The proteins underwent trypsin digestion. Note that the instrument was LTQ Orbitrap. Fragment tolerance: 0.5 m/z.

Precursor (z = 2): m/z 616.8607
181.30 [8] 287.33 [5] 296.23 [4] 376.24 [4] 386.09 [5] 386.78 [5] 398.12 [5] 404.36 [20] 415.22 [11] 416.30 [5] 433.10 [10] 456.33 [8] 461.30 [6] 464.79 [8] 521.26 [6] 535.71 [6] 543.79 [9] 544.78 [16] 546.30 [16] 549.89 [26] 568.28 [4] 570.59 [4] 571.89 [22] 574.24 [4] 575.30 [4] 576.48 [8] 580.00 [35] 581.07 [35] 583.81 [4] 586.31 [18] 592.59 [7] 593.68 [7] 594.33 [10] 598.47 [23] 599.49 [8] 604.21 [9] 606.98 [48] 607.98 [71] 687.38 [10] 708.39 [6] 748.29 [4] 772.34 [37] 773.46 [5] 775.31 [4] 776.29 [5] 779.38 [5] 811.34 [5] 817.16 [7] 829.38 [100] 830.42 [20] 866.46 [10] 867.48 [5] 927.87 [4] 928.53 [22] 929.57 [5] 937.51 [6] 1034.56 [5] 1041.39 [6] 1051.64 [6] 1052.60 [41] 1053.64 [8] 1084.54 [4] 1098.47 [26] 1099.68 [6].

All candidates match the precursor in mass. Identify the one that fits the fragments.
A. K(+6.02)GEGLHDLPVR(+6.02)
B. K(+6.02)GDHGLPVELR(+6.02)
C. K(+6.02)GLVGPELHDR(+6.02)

Option C. b and y ions matched in the spectrum: 7 for A, 6 for B and 19 for C.

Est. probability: 99%
Peak assignments: y7 829.38 | precursor-H2O++ 607.98 | b10 1052.60 | y6 772.34 | y10++ 549.89 | y10 1098.47 | y8 928.53 | y7 isotope 830.42 | b4 404.36 | y4 546.30 | y3-H2O or y7++ 415.22 | b7 687.38 | y3 433.10 | y8++ 464.79 | y1 181.30 | b10 isotope 1053.64 | y9++ 521.26 | b9 937.51 | b5 461.30 | y8 isotope 929.57 | y6 isotope 773.46 | y6++ 386.78 | b3-H2O 287.33 | y7-H2O 811.34 | b10-H2O 1034.56 | y2 296.23 | a4 376.24